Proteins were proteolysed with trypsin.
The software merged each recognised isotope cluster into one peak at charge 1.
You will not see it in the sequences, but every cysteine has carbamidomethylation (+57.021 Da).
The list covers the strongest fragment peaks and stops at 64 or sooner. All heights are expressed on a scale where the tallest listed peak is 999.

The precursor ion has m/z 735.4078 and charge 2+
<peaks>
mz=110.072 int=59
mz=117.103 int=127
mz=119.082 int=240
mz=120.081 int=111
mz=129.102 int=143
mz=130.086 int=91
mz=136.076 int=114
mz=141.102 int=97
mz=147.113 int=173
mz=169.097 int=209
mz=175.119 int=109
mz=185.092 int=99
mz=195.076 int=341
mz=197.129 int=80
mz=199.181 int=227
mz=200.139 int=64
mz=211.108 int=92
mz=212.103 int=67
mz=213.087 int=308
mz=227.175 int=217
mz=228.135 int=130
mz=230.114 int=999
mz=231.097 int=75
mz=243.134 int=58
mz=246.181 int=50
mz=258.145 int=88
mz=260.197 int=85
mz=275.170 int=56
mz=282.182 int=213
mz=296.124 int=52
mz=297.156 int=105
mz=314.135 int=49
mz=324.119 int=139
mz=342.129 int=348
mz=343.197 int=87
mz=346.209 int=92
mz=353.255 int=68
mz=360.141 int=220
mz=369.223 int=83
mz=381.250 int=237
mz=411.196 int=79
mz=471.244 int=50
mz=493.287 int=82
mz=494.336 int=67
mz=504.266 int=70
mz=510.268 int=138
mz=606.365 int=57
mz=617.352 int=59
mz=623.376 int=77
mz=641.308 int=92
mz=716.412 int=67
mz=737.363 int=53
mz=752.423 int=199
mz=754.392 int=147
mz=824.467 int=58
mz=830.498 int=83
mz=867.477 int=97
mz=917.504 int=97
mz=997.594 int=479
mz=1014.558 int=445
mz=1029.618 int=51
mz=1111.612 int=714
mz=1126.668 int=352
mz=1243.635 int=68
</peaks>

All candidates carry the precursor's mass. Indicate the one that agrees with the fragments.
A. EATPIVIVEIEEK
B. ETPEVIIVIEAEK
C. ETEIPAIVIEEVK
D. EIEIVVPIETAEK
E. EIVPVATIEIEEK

Best fit: C
b and y ions that find a matching peak: 1 for A, 2 for B, 10 for C, 3 for D and 2 for E.

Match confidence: very high
Annotated peaks: 147.113 [y1+ +K] | 246.181 [y2+ +V] | 504.266 [y4+ +EE] | 617.352 [y5+ +I] | 716.412 [y6+ +V] | 997.594 [y9+ +PAI] | 231.097 [b2+ +ET] | 360.141 [b3+ +E] | 641.308 [b6+ +IPA] | 754.392 [b7+ +I] | 129.102 [y1-H2O+] | 130.086 [y1-NH3+] | 213.087 [b2-H2O+] | 342.129 [b3-H2O+] | 282.182 [internal-IPA] | 381.250 [internal-PAIV] | 471.244 [internal-VIEE] | 494.336 [internal-PAIVI] | 623.376 [internal-PAIVIE]